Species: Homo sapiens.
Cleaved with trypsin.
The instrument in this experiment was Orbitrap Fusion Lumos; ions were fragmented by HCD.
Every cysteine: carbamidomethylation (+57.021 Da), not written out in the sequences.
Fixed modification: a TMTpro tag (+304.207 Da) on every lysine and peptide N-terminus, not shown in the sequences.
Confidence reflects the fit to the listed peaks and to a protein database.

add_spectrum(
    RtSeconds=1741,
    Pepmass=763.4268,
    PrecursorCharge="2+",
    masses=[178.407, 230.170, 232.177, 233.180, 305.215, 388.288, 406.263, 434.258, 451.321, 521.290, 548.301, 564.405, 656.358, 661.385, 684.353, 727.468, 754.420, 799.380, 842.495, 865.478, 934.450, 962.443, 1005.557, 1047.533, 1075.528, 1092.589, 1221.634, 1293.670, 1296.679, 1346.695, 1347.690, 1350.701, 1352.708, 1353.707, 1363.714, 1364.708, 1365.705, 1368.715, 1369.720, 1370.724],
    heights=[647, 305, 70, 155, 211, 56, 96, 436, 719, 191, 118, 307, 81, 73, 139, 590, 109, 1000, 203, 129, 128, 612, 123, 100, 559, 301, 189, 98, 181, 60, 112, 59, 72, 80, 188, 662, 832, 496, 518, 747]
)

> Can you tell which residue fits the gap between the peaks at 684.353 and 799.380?
Subtraction gives 115.027, which matches the residue mass of aspartate (D) (115.027).

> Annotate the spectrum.
451.321	y1
564.405	y2
727.468	y3
842.495	y4
1005.557	y5
1092.589	y6
434.258	b1
521.290	b2
684.353	b3
799.380	b4
962.443	b5
1075.528	b6
406.263	a1
656.358	a3
934.450	a5
1047.533	a6
754.420	precursor-H2O^2
305.215	whole tag

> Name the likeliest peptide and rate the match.
#1 ESYDYLK (99%)

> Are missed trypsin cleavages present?
Zero.

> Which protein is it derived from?
Vacuolar protein sorting-associated protein 29 (VPS29, Q9UBQ0), residues 44 to 50.